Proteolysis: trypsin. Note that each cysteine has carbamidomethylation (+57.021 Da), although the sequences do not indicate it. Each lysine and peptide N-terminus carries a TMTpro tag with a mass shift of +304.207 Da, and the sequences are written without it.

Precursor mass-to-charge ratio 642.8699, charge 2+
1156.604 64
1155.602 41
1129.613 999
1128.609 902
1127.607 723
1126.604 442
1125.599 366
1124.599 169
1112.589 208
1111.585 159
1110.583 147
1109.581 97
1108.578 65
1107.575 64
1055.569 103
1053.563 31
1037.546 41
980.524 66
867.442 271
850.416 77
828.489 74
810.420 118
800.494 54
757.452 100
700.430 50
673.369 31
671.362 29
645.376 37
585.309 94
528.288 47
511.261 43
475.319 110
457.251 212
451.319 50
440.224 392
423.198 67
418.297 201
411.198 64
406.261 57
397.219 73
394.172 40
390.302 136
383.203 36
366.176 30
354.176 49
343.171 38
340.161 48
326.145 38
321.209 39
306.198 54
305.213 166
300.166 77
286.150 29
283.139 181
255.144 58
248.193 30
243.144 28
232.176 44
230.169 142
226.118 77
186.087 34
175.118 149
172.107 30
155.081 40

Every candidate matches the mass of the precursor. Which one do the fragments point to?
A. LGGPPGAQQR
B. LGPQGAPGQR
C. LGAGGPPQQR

B: LGPQGAPGQR.

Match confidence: 0.99
Annotated peaks: y1 at 175.118, y4 at 457.251, y5 at 528.288, y6 at 585.309, y8 at 810.420, y9 at 867.442, b1 at 418.297, b2 at 475.319, b4 at 700.430, b5 at 757.452, b6 at 828.489, y2-NH3 at 286.150, y3-NH3 at 343.171, y4-NH3 at 440.224, y5-NH3 at 511.261, y9-NH3 at 850.416, a1 at 390.302, a6 at 800.494, int(GAP) at 226.118, int(GPQ) at 283.139, int(GPQG) at 340.161, int(PQGA) at 354.176, intact tag at 305.213